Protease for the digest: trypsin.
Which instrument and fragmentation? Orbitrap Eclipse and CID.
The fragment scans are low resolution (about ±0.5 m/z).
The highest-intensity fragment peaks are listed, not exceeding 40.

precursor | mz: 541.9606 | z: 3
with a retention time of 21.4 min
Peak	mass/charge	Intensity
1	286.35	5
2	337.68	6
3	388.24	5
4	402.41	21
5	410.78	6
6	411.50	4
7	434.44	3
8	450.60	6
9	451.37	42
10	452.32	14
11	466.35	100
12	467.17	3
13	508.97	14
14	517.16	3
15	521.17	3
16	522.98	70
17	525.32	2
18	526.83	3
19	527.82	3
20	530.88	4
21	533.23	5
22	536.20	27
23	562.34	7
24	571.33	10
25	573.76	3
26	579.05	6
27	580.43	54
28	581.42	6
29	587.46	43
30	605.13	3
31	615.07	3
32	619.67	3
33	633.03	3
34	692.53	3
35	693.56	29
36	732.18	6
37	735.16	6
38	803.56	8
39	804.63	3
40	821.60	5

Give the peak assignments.
y1 = 451.37; y2 = 580.43; y3 = 693.56; y4 = 821.60; y4^2 = 411.50; b2 = 571.33; b4^2 = 402.41; b5^2 = 466.35; b6^2 = 522.98; b7^2 = 587.46; parent-H2O^3 = 536.20; y1 iso1 = 452.32; y2 iso1 = 581.42

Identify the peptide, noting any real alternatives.
(tmtpro)-EHCEQLEK(tmtpro)
Match probability: 0.99
Close rivals: n/a